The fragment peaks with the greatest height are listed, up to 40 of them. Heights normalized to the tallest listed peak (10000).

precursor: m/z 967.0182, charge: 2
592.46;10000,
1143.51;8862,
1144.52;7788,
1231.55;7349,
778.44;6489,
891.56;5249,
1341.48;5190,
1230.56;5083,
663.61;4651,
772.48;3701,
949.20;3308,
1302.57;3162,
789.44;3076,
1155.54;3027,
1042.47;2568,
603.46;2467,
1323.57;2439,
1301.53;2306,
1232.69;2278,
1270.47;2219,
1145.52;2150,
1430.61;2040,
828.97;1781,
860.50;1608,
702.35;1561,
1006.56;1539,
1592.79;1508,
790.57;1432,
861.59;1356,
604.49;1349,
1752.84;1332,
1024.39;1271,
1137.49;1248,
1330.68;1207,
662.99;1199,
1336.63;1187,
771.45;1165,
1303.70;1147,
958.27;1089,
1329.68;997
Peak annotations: 592.46 y5; 663.61 y6 +A; 778.44 y7 +D; 891.56 y8 +I; 1336.63 y13; 1042.47 b11; 1155.54 b12 +I; 1270.47 b13 +D; 1341.48 b14 +A; 1752.84 b18; 1024.39 b11-H2O; 1137.49 b12-H2O; 1323.57 b14-H2O; 958.27 precursor-H2O^2
Candidates, best first:
#1 SSPVIIDASTAIDAPSNLR[Label:13C(6)], 90%
Calculated mass: 1932.0259 Da | Mass error: -2.1 ppm | Bonds covered: 6 of 18 | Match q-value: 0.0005 | Organism: Mus musculus | Precursor neutral mass: 1932.022 Da | Order not fixed by the main ion series: S1-I6, D7-A11, P15-L18

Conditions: The biological material was derived from Mus musculus. The sample: strain: TtT/GF; material: cultured cells; silac mix: vehicle (light) and TGFβ (heavy); fraction: fraction 4. For digestion, trypsin was used. The measurements were made on LTQ Orbitrap. Fragment tolerance: 0.5 m/z.